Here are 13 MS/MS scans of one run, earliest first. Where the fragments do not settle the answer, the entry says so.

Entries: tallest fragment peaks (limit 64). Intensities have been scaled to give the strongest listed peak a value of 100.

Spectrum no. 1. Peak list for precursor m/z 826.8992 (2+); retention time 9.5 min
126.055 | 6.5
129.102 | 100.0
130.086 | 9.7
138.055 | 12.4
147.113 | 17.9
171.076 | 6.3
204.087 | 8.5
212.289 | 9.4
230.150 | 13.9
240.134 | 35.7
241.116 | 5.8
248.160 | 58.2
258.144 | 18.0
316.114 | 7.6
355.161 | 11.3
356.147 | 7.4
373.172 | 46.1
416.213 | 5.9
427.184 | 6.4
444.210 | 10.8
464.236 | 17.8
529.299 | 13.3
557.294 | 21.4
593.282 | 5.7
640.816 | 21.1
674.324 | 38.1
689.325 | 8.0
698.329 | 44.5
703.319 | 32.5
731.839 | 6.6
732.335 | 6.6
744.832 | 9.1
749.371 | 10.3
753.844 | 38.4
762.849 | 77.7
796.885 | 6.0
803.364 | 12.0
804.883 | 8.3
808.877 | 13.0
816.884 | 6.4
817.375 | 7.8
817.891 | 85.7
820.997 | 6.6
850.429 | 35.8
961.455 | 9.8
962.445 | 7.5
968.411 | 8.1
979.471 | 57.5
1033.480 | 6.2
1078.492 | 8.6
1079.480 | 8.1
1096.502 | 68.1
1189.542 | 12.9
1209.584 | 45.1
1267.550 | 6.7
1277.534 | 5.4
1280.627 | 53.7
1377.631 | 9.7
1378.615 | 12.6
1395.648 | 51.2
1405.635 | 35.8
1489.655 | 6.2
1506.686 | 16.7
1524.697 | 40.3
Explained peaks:
147.113: y1 +K
248.160: y2 +T
464.236: y4 +SE
593.282: y5 +E
850.429: y7 +TR
979.471: y8 +E
258.144: b2 +KE
373.172: b3 +D
444.210: b4 +A
557.294: b5 +L
129.102: y1-H2O
130.086: y1-NH3
961.455: y8-H2O
962.445: y8-NH3
240.134: b2-H2O
241.116: b2-NH3
355.161: b3-H2O
356.147: b3-NH3
427.184: b4-NH3
230.150: a2
416.213: a4
529.299: a5
816.884: prec-H2O^2+
316.114: int EDA
Rank 1: KEDALN(deam)ETRESETK as its M+2 isotope - good, 90%
Modifications: deamidation on N6
Chemical formula: C66H111N19O30
Bond coverage: 10 of 13

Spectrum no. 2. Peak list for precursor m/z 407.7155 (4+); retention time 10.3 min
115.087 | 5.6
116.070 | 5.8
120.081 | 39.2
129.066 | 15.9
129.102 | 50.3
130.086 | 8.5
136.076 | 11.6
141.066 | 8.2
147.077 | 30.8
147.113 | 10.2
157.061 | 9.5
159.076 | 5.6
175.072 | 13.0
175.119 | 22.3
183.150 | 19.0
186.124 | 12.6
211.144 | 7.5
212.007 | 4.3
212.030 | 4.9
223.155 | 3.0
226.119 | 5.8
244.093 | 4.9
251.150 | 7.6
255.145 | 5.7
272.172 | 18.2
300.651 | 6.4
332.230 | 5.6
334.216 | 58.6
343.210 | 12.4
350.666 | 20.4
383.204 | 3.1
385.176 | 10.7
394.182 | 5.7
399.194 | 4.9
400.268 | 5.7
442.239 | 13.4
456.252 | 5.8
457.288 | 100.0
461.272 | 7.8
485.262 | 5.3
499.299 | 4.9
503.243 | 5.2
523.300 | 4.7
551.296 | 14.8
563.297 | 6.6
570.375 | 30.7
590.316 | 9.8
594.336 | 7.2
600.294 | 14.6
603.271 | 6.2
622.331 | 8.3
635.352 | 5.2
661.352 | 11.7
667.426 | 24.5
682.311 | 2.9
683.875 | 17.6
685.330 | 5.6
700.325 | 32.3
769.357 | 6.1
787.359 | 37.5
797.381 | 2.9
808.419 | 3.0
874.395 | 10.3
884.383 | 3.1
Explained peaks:
175.119: y1 +R
272.172: y2 +P
400.268: y3 +K
457.288: y4 +G
570.375: y5 +L
667.426: y6 +P
334.216: y6^2+
635.352: y11^2+
683.875: y12^2+ +P
456.252: y12^3+
485.262: y13^3+ +S
175.072: b2 +SS
255.145: y2-NH3
157.061: b2-H2O
244.093: b3-H2O
147.077: a2
183.150: int PL-CO
186.124: int GK
211.144: int PL
442.239: int SPTR
700.325: int PTRETD
Rank 1: SSSPTRETDPLGKPR - firm, 99%
Modifications: none
Chemical formula: C67H114N22O25
Bond coverage: 9 of 14

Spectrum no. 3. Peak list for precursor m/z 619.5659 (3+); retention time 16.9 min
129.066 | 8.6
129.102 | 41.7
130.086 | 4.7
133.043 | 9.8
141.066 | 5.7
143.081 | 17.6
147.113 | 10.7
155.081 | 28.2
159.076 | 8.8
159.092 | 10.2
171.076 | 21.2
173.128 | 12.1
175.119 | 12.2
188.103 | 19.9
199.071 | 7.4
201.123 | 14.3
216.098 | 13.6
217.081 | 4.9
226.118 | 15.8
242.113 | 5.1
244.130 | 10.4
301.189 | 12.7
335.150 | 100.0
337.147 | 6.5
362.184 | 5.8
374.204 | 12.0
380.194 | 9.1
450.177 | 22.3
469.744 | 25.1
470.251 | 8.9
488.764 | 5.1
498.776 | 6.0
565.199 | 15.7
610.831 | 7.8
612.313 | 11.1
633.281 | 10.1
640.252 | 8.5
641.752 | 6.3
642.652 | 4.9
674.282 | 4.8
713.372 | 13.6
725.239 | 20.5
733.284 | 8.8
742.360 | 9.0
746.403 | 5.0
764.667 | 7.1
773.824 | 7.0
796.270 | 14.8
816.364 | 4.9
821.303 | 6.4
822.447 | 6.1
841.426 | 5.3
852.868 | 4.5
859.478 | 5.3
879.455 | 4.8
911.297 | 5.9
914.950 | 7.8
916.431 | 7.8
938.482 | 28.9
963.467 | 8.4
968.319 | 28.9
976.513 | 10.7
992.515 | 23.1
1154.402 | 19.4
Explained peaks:
175.119: y1 +R
335.150: y2 +C(cam)
450.177: y3 +N(deam)
565.199: y4 +D
725.239: y5 +C(cam)
796.270: y6 +A
911.297: y7 +D
968.319: y8 +G
1154.402: y9 +W
641.752: y10^2+ +K
821.303: y13^2+ +DED
216.098: b2 +NT
217.081: y3-NH3^2+
199.071: b2-NH3
188.103: a2
133.043: immonium C(cam)
159.092: immonium W
Rank 1: NTDEDKWGDAC(cam)DN(deam)C(cam)R - firm, 99%
Modifications: carbamidomethylation on C11, deamidation on N13 and carbamidomethylation on C14
Chemical formula: C71H105N23O32S2
Bond coverage: 11 of 14

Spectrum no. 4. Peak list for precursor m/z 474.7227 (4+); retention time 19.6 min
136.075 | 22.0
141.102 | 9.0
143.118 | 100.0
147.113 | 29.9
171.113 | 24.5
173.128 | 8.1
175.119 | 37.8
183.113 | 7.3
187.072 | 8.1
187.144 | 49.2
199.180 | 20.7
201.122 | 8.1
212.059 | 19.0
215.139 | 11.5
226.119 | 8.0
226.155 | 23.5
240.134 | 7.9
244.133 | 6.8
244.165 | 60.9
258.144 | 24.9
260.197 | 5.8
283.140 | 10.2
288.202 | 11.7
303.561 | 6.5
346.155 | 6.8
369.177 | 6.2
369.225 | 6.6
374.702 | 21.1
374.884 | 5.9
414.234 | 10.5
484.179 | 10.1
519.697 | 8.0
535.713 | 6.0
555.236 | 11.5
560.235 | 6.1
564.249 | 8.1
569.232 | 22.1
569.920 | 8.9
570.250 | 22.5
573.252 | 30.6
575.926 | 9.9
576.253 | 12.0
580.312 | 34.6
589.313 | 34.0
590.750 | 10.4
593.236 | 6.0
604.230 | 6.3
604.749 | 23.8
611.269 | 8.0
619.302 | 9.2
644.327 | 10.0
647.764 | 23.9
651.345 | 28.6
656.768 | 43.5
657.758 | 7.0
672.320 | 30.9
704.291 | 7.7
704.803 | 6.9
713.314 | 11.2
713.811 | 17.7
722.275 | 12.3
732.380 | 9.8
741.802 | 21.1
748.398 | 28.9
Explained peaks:
147.113: y1 +K
244.165: y2 +P
589.313: y5 +C(cam)GK
656.768: y11^2+
713.314: y12^2+ +L
575.926: y15^3+ +GDK
171.113: b2 +AV
569.232: b10^2+
604.749: b11^2+ +A
226.155: y2-H2O
647.764: y11-H2O^2+
704.803: y12-NH3^2+
143.118: a2
346.155: int C(cam)GK
414.234: int GDKL
713.811: y12^2+ iso1
Rank 1: AVGDKLPEC(cam)EAVC(cam)GKPK + a calcium ion in place of two protons (+37.947 Da) (site open) - good, 90%

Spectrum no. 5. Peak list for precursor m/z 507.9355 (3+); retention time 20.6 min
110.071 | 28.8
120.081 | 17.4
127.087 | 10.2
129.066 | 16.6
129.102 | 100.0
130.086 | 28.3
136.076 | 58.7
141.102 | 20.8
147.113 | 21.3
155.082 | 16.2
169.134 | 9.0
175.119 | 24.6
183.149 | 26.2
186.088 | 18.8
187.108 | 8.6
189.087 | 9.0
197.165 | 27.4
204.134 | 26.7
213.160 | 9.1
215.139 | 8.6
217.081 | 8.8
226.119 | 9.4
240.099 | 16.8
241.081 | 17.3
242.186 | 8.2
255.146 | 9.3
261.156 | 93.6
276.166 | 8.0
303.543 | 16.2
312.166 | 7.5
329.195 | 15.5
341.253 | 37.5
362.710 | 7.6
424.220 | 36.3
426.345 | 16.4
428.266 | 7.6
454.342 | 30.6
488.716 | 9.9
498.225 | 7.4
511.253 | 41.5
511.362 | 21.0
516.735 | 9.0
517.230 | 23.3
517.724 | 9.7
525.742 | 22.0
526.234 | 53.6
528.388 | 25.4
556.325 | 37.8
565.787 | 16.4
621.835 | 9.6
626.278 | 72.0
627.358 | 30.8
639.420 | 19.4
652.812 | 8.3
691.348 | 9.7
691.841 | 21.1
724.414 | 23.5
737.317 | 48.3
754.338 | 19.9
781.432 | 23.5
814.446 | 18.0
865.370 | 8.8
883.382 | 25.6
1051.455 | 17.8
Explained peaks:
147.113: y1 +K
204.134: y2 +G
261.156: y3 +G
424.220: y4 +Y
511.253: y5 +S
626.278: y6 +D
754.338: y7 +Q
883.382: y8 +E
242.186: b2 +KI
341.253: b3 +V
454.342: b4 +L
511.362: b5 +G
639.420: b6 +Q
129.102: y1-H2O
130.086: y1-NH3
187.108: y2-NH3
737.317: y7-NH3
865.370: y8-H2O
426.345: a4
186.088: int GQ
213.160: int IV
136.076: immonium Y
Rank 1: KIVLGQEQDSYGGK - firm, 99%
Modifications: none
Chemical formula: C66H108N18O23
Bond coverage: 12 of 13

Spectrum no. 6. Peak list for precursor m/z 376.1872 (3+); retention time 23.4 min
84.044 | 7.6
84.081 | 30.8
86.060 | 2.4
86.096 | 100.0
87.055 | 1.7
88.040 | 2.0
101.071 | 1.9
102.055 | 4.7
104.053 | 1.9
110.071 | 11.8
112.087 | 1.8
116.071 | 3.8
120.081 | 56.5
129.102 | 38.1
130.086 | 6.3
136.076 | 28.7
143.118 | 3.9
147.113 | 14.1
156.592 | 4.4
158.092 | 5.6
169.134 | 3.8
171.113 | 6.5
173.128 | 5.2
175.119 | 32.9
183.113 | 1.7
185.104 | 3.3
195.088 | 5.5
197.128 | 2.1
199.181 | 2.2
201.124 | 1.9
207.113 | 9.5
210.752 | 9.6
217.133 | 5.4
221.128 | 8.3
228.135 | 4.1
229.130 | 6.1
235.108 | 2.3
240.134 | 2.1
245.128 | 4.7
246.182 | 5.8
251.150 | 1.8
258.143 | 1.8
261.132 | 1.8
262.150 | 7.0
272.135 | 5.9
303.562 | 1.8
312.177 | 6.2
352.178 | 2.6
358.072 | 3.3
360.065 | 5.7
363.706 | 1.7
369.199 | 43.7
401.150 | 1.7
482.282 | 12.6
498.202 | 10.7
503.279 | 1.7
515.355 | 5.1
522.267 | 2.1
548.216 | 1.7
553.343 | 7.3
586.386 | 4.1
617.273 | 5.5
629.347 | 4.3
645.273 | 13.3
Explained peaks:
175.119: y1 +R
312.177: y2 +H
156.592: y2^2+
369.199: y3 +G
185.104: y3^2+
482.282: y4 +L
629.347: y5 +F
363.706: y6^2+ +P
401.150: b3 +C(pyrocam)EK
498.202: b4 +P
645.273: b5 +F
158.092: y1-NH3
352.178: y3-NH3
617.273: a5
143.118: int LG-CO
171.113: int LG
195.088: int GH
217.133: int PF-CO
240.134: int EK-H2O
245.128: int PF
258.143: int EK
84.044: immonium E-H2O
84.081: immonium K-NH3
86.096: immonium L/I
102.055: immonium E
110.071: immonium H
112.087: immonium R-NH3
120.081: immonium F
Rank 1: C(pyrocam)EKPFLGHR - fair, 70%

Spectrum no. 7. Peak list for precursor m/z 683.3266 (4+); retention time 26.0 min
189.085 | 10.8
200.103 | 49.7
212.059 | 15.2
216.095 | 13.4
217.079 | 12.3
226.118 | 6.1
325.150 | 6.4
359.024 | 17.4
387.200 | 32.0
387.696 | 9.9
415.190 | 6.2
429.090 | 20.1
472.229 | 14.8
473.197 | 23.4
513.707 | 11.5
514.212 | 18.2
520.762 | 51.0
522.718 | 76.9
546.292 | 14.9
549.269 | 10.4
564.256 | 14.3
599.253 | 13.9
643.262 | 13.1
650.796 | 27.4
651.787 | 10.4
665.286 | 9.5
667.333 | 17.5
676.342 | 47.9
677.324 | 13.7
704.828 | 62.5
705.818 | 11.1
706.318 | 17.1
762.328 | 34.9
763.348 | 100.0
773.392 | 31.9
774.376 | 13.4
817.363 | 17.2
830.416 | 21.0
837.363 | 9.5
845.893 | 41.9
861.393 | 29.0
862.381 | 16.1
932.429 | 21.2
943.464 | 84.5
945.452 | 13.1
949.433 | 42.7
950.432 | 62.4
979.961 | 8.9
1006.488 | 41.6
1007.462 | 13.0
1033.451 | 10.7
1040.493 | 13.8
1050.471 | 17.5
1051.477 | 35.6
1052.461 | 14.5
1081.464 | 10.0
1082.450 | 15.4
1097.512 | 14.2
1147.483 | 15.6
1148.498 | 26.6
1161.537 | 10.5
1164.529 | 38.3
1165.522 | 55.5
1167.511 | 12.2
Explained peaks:
676.342: y6
773.392: y7 +P
387.200: y7^2+
830.416: y8 +G
943.464: y9 +P(ox)
472.229: y9^2+
520.762: y10^2+ +P
549.269: y11^2+ +G
473.197: b5
643.262: b7 +P(ox)G
704.828: b15^2+
845.893: b18^2+ +PQG
564.256: b18^3+
1161.537: b25^2+
837.363: b18-NH3^2+
325.150: int GPP(ox)G
Rank 1: GDKGDP(ox)GVGERGPP(ox)GPQGPP(ox)GPP(ox)GPSFR - speculative, 35%

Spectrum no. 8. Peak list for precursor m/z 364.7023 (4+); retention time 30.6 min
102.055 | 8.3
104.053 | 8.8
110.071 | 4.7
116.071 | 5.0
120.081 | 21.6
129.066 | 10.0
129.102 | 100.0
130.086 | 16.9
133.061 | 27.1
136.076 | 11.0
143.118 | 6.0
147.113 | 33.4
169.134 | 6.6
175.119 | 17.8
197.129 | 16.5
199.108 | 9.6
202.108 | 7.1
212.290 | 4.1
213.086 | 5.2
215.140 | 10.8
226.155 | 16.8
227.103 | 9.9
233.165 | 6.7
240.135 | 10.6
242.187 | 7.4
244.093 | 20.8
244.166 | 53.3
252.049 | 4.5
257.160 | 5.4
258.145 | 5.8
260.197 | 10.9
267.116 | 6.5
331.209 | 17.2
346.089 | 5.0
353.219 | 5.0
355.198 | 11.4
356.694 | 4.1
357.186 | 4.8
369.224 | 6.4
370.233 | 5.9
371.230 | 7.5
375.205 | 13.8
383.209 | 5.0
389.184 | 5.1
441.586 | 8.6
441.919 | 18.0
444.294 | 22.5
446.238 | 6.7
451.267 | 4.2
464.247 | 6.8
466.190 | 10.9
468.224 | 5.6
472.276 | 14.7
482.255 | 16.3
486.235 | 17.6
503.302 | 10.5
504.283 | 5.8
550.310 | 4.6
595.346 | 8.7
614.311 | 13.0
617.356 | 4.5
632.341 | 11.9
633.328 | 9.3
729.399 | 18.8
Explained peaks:
147.113: y1 +K
244.166: y2 +P
375.205: y3 +M
503.302: y4 +K
632.341: y5 +E
729.399: y6 +P
550.310: y9^2+ +KEL
244.093: b2 +N(deam)Q
614.311: b5 +LKE
129.102: y1-H2O
130.086: y1-NH3
226.155: y2-H2O
356.694: y6-NH3^2+
355.198: b6-H2O^2+
353.219: int LKE-H2O
371.230: int LKE
389.184: int EKM
486.235: int PEKM
102.055: immonium E
104.053: immonium M
Rank 1: N(deam)QLKELPEKMPK - good, 90%; NQ(deam)LKELPEKMPK - speculative, 10%
Too few site-determining ions to place the modification firmly.
Modifications: deamidation on N1
Chemical formula: C64H110N16O20S
Bond coverage: 9 of 11

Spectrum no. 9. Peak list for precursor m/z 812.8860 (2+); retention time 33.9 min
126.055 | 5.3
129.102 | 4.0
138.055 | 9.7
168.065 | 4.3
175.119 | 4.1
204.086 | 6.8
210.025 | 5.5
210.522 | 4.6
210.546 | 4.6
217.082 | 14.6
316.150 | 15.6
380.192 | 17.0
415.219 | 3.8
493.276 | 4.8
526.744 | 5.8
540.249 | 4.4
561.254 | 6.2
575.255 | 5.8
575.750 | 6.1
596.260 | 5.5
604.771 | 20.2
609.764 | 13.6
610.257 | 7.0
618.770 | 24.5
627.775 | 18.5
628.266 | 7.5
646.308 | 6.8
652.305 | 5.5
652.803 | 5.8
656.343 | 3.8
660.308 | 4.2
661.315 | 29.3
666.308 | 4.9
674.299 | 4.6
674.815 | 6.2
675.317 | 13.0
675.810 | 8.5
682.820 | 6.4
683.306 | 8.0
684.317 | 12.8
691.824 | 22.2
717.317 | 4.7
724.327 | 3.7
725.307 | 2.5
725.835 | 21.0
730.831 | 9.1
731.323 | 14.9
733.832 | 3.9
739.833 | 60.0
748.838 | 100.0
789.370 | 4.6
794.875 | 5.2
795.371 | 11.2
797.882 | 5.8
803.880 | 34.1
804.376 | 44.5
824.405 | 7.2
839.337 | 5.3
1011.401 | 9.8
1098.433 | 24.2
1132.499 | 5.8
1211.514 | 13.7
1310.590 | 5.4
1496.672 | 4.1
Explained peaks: nothing assigned
Rank 1: unassigned

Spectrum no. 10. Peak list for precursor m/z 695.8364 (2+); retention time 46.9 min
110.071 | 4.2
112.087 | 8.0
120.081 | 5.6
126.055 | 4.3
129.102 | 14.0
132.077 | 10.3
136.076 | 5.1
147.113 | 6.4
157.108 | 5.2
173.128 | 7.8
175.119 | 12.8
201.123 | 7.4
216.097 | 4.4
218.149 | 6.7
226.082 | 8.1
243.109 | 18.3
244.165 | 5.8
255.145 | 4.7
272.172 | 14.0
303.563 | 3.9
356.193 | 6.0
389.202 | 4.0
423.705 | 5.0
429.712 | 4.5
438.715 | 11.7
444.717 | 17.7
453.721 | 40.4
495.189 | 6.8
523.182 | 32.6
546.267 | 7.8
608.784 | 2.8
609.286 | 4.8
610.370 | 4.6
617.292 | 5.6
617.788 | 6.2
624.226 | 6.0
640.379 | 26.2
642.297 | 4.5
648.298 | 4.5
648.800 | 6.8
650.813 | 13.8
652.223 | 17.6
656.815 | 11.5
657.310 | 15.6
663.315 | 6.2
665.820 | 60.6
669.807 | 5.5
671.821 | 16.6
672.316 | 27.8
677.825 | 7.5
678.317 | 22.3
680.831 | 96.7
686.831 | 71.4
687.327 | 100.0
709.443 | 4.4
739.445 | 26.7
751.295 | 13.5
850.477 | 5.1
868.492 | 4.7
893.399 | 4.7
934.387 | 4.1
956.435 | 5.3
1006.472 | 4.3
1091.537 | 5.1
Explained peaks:
175.119: y1 +R
272.172: y2 +P
640.379: y6
739.445: y7 +V
868.492: y8 +E
243.109: b2 +NQ
356.193: b3 +L
523.182: b4 +E(ca)
652.223: b5 +E
751.295: b6 +V
157.108: y1-H2O
255.145: y2-NH3
850.477: y8-H2O
226.082: b2-NH3
495.189: a4
624.226: a5
686.831: prec-H2O^2+
687.327: prec-NH3^2+
112.087: immonium R-NH3
Rank 1: NQLEEVPSALPR with a calcium ion in place of two protons (+37.947 Da); the site is not settled - good, 90%

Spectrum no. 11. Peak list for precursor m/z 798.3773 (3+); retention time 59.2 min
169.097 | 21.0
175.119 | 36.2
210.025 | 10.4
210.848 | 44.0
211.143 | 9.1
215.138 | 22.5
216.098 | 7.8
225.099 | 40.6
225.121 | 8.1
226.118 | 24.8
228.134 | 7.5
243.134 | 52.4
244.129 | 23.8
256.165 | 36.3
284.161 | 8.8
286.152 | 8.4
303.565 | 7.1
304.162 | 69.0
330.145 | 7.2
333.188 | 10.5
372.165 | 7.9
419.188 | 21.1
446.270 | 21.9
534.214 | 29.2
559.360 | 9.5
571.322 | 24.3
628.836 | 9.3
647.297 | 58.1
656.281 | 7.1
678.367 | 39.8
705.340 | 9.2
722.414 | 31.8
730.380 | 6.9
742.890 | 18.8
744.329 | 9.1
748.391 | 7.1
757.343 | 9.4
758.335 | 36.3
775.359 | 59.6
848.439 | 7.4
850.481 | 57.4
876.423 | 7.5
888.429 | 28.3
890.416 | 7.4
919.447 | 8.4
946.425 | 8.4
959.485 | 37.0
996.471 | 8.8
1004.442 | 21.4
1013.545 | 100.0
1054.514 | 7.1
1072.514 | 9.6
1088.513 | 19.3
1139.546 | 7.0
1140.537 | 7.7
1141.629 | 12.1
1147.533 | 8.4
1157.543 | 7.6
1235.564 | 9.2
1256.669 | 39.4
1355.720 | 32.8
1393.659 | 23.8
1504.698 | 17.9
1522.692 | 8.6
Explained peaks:
175.119: y1 +R
304.162: y2 +E
419.188: y3 +D
534.214: y4 +D
647.297: y5 +L
775.359: y6 +Q
888.429: y7 +I
959.485: y8 +A
1088.513: y9 +E
1393.659: y12 +GTF
1522.692: y13 +E
1147.533: y20^2+
256.165: b3 +VGV
286.152: y2-H2O
757.343: y6-H2O
758.335: y6-NH3
1504.698: y13-H2O
946.425: y16-H2O^2+
1140.537: b11-H2O
Rank 1: VGVVQ(deam)YSHEGTFEAIQLDDER - tentative, 50%; VGVVQYSHEGTFEAIQLDDER as its M+1 isotope - tentative, 45%
The 1 Da shift has two readings: isotope or deamidation.

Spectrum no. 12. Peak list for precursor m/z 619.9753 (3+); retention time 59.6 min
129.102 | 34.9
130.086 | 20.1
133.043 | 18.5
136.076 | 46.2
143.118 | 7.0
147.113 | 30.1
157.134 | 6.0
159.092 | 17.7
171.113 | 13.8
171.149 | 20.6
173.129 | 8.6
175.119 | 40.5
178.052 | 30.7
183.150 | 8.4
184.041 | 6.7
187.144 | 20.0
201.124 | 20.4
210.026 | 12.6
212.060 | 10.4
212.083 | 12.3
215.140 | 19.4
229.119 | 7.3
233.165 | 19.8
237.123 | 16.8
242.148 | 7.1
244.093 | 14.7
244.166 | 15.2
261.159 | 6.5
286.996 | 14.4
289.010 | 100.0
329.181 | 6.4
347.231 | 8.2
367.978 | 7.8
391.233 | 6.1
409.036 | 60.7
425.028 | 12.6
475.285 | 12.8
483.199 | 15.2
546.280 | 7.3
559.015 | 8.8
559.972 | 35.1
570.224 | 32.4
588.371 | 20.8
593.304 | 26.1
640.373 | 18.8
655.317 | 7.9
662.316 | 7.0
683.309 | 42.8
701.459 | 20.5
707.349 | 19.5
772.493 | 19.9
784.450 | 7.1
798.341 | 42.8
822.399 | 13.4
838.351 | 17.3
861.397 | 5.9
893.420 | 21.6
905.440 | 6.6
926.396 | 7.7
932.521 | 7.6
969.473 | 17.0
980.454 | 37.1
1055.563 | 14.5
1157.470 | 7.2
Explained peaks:
147.113: y1 +K
347.231: y3 +SI
475.285: y4 +Q
588.371: y5 +I
701.459: y6 +L
772.493: y7 +A
932.521: y8 +C(cam)
483.199: b5
570.224: b6 +S
683.309: b7 +I
798.341: b8 +D
926.396: b9 +Q
1157.470: b11 +C(cam)A
129.102: y1-H2O
130.086: y1-NH3
655.317: a7
329.181: int IQS
133.043: immonium C(cam)
Rank 1: GN(-nh3)RGDSIDQC(cam)ALIQSIK - fair, 70%

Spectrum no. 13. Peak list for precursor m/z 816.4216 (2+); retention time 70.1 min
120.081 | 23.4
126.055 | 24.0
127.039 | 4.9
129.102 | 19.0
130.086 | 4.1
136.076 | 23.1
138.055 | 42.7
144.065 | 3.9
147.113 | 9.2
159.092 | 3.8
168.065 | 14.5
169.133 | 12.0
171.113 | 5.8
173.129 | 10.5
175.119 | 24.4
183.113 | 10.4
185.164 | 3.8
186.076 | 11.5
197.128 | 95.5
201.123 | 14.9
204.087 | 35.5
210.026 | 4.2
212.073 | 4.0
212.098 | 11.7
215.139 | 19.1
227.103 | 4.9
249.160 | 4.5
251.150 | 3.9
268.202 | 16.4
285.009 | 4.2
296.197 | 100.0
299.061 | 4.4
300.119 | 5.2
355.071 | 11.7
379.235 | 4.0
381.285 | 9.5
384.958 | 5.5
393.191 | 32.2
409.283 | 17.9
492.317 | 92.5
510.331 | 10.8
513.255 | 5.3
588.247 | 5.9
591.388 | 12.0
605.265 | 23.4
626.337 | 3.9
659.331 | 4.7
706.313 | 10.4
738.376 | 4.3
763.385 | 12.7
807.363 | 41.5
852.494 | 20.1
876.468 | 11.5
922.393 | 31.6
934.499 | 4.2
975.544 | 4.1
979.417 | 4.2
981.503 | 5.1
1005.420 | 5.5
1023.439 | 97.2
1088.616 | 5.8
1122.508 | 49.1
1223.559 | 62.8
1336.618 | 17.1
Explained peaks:
175.119: y1 +R
393.191: y3 +SM
605.265: y5 +PD
706.313: y6 +T
807.363: y7 +T
922.393: y8 +D
1023.439: y9 +T
1122.508: y10 +V
1223.559: y11 +T
197.128: b2 +(+26)-LG
296.197: b3 +V
409.283: b4 +L
510.331: b5 +T
588.247: y5-NH3
1005.420: y9-H2O
492.317: b5-H2O
591.388: b6-H2O
169.133: a2
268.202: a3
381.285: a4
173.129: int TV-CO
183.113: int TV-H2O
201.123: int TV
215.139: int LT
300.119: int PDS
Rank 1: (+26)-LGVLTVTDTTPDSMR - good, 90%
Modifications: an acetaldehyde adduct on the N-terminus
Bond coverage: 11 of 14

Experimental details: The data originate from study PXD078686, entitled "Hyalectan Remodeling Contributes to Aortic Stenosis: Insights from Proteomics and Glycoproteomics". Species sampled: Homo sapiens. Recorded for this sample: material: aortic valve leaflet; extract: 4 M guanidine hydrochloride extract (core matrisome), deglycosylated. The protein sample was treated with trypsin for digestion. Mass spectrometer: Q Exactive HF. Fragmentation method: HCD.